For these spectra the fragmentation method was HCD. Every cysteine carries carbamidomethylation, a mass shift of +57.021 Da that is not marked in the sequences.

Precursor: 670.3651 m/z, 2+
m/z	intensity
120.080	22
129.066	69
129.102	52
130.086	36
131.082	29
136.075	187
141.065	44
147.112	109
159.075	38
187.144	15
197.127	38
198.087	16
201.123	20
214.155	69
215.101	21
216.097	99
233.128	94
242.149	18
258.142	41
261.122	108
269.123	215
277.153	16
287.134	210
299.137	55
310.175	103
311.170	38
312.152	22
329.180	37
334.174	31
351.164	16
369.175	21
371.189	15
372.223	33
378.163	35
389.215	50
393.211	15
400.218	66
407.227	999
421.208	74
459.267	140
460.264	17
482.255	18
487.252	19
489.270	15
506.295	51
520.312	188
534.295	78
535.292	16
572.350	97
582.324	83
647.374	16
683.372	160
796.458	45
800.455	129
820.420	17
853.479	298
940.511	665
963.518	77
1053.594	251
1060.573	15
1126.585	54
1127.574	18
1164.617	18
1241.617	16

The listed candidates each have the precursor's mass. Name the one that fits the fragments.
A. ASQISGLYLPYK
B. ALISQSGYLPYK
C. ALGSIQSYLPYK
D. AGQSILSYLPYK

Result: A, ASQISGLYLPYK. The number of matched b and y ions is 14 for A, 6 for B, 8 for C and 7 for D.

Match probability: 0.99
Fragment matches: 147.112 y1, 310.175 y2, 407.227 y3, 520.312 y4, 683.372 y5, 796.458 y6, 853.479 y7, 940.511 y8, 1053.594 y9, 159.075 b2, 287.134 b3, 400.218 b4, 487.252 b5, 820.420 b8, 129.102 y1-H2O, 130.086 y1-NH3, 389.215 y3-H2O, 1164.617 y10-NH3, 582.324 y10-H2O(2+), 141.065 b2-H2O, 269.123 b3-H2O, 131.082 a2, 372.223 a4, 198.087 internal-SQ-H2O, 201.123 internal-IS, 214.155 internal-QI-CO, 216.097 internal-SQ, 233.128 internal-PY-CO, 242.149 internal-QI, 258.142 internal-ISG, 261.122 internal-PY, 277.153 internal-LY, 311.170 internal-SQI-H2O, 329.180 internal-SQI, 334.174 internal-GLY, 421.208 internal-SGLY, 136.075 imm. Y